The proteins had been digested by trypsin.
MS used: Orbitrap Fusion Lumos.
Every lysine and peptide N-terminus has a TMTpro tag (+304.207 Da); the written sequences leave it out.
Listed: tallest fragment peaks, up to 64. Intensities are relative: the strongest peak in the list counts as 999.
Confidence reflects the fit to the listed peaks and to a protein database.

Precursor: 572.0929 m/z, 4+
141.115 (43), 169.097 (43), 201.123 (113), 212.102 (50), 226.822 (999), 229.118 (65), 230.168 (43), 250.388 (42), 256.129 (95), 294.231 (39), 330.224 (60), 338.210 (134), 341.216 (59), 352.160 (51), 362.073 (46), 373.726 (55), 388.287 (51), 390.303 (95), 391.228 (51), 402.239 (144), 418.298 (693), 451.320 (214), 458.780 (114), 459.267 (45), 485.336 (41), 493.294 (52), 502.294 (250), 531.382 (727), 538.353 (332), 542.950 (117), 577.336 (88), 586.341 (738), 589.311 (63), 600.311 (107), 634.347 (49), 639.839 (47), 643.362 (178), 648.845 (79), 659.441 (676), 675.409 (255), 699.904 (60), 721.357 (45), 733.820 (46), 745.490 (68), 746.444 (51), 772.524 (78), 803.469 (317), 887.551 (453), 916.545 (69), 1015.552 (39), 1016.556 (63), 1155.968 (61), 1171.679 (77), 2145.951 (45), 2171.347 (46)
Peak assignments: y(9)++ (586.341), b(2)+ (531.382), b(1)+ (418.298), b(3)+ (659.441), b(5)+ (887.551), y(2)+ (538.353), y(5)+ (803.469), y(3)+ (675.409), y(7)++ (502.294), y(1)+ (451.320), y(10)++ (643.362), y(5)++ (402.239), y(3)++ (338.210), y(6)++ (458.780), int(SI) (201.123), a(1)+ (390.303), int(PAS) (256.129), y(9)-H2O++ (577.336), b(4)+ (772.524), y(9)+ (1171.679), y(6)+ (916.545), int(ID) (229.118), y(11)++ (699.904), y(4)++ (373.726), y(7)-H2O++ (493.294), y(9)+++ (391.228), y(4)+ (746.444), int(NP) (212.102), int(PA) (169.097)
Call: IIQIDINPASIGAHSK
Est. probability: 99%
Mods: only the fixed ones
Formula: C90[13C]14H175N23[15N]4O29
Precursor error: +1.1 ppm
Matched intensity: 72%
Bonds covered: 14 of 15
Measured neutral mass: 2284.342 Da
Order not shown by the fragments: P8-A9